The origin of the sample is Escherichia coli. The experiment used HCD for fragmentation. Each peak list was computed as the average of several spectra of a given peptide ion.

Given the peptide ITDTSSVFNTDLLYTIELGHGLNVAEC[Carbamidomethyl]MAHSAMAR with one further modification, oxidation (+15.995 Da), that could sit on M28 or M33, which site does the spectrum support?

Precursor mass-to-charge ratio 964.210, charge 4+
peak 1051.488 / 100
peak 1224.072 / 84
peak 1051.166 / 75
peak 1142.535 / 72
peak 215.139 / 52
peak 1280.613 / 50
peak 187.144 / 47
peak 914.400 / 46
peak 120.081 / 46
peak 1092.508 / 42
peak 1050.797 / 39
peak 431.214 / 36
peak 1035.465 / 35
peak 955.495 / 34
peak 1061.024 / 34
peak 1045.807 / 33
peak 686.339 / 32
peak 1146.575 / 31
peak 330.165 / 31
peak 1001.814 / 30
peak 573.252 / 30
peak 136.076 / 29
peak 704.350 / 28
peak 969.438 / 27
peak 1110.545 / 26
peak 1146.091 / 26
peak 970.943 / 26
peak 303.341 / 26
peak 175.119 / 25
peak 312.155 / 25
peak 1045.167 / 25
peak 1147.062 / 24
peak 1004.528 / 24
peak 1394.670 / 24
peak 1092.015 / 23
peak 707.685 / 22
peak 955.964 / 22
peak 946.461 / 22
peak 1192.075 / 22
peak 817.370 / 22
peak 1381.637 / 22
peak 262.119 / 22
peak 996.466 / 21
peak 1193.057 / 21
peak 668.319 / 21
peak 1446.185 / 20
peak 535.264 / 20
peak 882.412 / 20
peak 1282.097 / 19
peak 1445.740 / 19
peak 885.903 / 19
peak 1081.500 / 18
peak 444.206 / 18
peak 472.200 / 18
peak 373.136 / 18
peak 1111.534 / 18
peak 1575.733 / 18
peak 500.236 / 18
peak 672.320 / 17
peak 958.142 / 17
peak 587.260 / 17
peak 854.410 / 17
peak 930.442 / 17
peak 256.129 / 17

Site = M28; peptide = ITDTSSVFNTDLLYTIELGHGLNVAEC[Carbamidomethyl]M[Oxidation]AHSAMAR. M28 accounts for y_5 at 535.264 and y_6 at 672.320, which M33 cannot do.

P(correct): 0.99
Annotated peaks: 120.081 imm F; 136.076 imm Y; 175.119 y_1; 187.144 a_2; 215.139 b_2; 262.119 int(FN); 312.155 b_3-H2O; 330.165 b_3; 431.214 b_4; 444.206 int(NTDL); 500.236 b_5-H2O; 535.264 y_5; 587.260 b_6-H2O; 672.320 y_6; 686.339 b_7-H2O; 704.350 b_7; 817.370 y_15++; 882.412 y_17-CH4SO++; 885.903 y_16++; 914.400 y_17++; 970.943 y_18++; 1001.814 y_27+++; 1035.465 y_19++; 1092.015 y_20++; 1092.508 y_20++ iso1; 1110.545 y_21-CH4SO++; 1142.535 y_21++; 1192.075 y_22-CH4SO++; 1224.072 y_22++; 1280.613 y_23++; 1394.670 y_25++; 1575.733 y_28++